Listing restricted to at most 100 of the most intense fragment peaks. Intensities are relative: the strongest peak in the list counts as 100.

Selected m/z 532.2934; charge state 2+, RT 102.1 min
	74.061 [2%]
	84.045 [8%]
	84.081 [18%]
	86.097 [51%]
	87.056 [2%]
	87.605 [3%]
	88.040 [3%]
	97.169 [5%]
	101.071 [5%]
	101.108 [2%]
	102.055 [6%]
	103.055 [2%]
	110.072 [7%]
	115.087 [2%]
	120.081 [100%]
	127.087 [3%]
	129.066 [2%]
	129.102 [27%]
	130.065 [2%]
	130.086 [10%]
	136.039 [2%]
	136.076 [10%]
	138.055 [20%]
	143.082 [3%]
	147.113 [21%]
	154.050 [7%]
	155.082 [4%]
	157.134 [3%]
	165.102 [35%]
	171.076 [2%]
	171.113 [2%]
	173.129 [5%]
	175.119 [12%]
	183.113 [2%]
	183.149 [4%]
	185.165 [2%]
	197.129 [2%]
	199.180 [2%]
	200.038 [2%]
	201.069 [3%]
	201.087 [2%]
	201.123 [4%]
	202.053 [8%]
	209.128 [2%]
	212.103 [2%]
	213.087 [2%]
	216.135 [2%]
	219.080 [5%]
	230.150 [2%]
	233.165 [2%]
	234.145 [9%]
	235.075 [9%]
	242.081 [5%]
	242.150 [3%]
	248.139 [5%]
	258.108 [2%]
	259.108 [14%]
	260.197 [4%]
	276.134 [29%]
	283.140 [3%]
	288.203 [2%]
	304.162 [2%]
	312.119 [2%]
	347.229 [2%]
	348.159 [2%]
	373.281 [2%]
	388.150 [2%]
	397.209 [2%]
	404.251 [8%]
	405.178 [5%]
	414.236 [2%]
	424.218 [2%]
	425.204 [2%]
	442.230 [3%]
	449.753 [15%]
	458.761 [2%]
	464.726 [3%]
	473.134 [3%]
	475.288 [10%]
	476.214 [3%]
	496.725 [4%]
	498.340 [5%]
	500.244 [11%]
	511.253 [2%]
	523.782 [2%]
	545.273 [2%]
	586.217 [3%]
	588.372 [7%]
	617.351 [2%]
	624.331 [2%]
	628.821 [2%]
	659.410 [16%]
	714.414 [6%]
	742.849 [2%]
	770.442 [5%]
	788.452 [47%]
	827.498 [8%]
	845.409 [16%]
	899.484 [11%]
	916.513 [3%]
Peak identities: 84.045 [imm E-H2O] | 84.081 [imm K-NH3] | 86.097 [imm L/I] | 101.071 [imm Q] | 101.108 [imm K] | 102.055 [imm E] | 120.081 [imm F] | 129.066 [int AG] | 129.102 [y1-H2O] | 130.086 [y1-NH3] | 147.113 [y1] | 171.113 [int GL] | 173.129 [int LS-CO] | 183.113 [int LS-H2O] | 201.087 [int EA] | 201.123 [int LS] | 216.135 [y2-H2O] | 234.145 [y2] | 242.150 [int LAG] | 248.139 [a2] | 258.108 [int QE] | 259.108 [b2-NH3] | 276.134 [b2] | 347.229 [y3] | 388.150 [b3-NH3] | 404.251 [y4] | 405.178 [b3] | 442.230 [int QEAL] | 449.753 [y9-H2O 2+] | 458.761 [y9 2+] | 475.288 [y5] | 476.214 [b4] | 523.782 [precursor-NH3 2+] | 588.372 [y6] | 659.410 [y7] | 770.442 [y8-H2O] | 788.452 [y8] | 899.484 [y9-NH3] | 916.513 [y9]
Peptide matches: {"FQEALAGLSK": 0.99}
Monoisotopic mass: 1062.5710 Da
Precursor error: +1.2 ppm
Matched intensity: 63%
Bond coverage: 9 of 9
Protein match: Short stop, isoform H (shot, A1Z9J3)
Measured neutral mass: 1062.572 Da

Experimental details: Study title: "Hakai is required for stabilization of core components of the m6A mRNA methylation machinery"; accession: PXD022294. Sample: Drosophila melanogaster. The study asks how the E3 ubiquitin ligase Hakai contributes to the m6A mRNA methyltransferase complex in Drosophila S2R+ cells. Proteome analyses compared Hakai-depleted cells with lacZ dsRNA control cells using SILAC forward and reverse label swaps, and label-free proteomes were acquired for control knockdowns. Conditions of this sample: strain: S2R+; material: cells; genotype: control knockdown (lacZ dsRNA). The digest was prepared with trypsin. Data were collected with HCD fragmentation on Q Exactive Plus.